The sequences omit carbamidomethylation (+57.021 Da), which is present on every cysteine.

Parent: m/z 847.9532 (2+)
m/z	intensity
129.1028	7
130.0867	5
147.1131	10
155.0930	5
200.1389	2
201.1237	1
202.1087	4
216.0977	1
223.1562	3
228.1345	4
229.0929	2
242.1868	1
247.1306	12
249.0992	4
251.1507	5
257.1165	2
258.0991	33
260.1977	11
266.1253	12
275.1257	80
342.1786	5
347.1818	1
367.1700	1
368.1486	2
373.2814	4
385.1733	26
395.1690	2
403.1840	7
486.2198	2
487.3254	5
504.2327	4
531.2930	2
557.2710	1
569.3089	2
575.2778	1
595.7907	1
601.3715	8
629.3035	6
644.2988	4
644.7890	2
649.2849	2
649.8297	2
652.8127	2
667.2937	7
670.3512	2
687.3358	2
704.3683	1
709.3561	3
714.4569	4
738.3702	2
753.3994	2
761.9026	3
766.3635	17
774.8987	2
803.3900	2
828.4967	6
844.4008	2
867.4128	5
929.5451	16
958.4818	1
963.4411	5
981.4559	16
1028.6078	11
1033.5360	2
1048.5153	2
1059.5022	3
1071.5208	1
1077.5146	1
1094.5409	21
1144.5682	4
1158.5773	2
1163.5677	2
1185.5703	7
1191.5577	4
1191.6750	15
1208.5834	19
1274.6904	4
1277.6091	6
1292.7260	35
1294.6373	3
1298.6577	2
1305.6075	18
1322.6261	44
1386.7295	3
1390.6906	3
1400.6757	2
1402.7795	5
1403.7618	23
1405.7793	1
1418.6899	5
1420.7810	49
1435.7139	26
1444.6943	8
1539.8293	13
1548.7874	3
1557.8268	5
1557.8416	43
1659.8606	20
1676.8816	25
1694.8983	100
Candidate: HHQTYVTNLNNLIK [high]
PTMs: none | Bond coverage: 13 of 13 | Precursor neutral mass: 1693.892 Da | Order taken from the database: none
Labelled peaks:
ion	m/z
y1	147.11
y2	260.20
y3	373.28
y4	487.33
y5	601.37
y6	714.46
y7	828.50
y8	929.55
y9	1028.61
y10	1191.68
y11	1292.73
y12	1420.78
y13	1557.84
b2	275.13
b3	403.18
b4	504.23
b5	667.29
b6	766.36
b7	867.41
b8	981.46
b9	1094.54
b10	1208.58
b11	1322.63
b12	1435.71
b13	1548.79
b13²⁺	774.90
y1-H2O	129.10
y1-NH3	130.09
y2-H2O	242.19
y12-H2O	1402.78
y12-NH3	1403.76
y13-H2O	1539.83
b2-H2O	257.12
b3-H2O	385.17
b4-H2O	486.22
b5-H2O	649.28
b8-H2O	963.44
b9-NH3	1077.51
b10-NH3	1191.56
b10-H2O²⁺	595.79
b11-NH3	1305.61
b11-H2O²⁺	652.81
b12-NH3	1418.69
b12-H2O²⁺	709.36
a2	247.13
a6	738.37
a11	1294.64
parent	1694.90
int. NL-CO	200.14
int. VT	201.12
int. TN	216.10
int. NL	228.13
int. NN	229.09
int. HQ	266.13
int. NLN	342.18

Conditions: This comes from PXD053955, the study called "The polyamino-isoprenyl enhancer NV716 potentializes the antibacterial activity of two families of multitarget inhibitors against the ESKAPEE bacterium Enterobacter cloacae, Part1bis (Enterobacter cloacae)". The sample originates from Enterobacter cloacae. Conditions of this sample: strain: ATCC 23355; material: cell lysate; extract: streptavidin enrichment of click-labelled proteins. The peptides result from digestion with trypsin. The experiment used Q Exactive Plus as its mass spectrometer. Fragments with a clear isotope pattern were recalculated as singly charged ions.